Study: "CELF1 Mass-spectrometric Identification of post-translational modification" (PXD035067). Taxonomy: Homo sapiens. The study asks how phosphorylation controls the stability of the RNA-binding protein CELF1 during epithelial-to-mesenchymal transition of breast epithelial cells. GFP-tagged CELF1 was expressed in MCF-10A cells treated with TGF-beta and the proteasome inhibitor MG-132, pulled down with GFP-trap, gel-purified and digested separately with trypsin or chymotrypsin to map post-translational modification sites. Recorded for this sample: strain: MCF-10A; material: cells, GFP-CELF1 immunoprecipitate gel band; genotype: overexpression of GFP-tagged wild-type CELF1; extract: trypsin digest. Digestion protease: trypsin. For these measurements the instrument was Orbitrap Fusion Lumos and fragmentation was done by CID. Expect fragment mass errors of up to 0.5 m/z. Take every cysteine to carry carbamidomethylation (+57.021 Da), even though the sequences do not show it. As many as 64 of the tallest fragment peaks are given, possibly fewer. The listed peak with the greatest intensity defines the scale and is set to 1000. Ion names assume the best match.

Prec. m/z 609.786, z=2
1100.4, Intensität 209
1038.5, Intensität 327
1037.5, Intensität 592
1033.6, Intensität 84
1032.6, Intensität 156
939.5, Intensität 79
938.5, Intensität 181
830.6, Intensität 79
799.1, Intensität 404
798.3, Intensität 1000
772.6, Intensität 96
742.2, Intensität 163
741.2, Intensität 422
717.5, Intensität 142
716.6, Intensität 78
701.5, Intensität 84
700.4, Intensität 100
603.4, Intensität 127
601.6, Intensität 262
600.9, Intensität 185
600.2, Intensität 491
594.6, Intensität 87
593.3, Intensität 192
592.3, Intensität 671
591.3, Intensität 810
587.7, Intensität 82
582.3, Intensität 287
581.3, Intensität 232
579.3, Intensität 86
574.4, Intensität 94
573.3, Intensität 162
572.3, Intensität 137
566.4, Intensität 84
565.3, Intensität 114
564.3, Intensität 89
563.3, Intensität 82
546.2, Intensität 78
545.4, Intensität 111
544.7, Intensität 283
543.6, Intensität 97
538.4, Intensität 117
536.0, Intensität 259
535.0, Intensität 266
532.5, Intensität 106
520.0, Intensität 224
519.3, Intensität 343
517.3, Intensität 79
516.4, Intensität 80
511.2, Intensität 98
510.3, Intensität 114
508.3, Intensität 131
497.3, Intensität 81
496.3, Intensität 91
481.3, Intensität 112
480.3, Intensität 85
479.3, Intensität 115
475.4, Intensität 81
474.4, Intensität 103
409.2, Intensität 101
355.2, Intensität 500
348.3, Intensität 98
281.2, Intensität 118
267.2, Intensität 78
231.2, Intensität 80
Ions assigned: 281.2 -> y2 | 409.2 -> y4 | 519.3 -> b4 | 572.3 -> y5 | 600.9 -> precursor-H2O^2 | 700.4 -> y6 | 938.5 -> b8 | 939.5 -> b8 iso1 | 1037.5 -> b9 | 1038.5 -> b9 iso1
ID: ELFEQYGAVY
Est. probability: 0.40
Lower-ranked matches: anything else, 0.60
Neutral mass: 1217.557 Da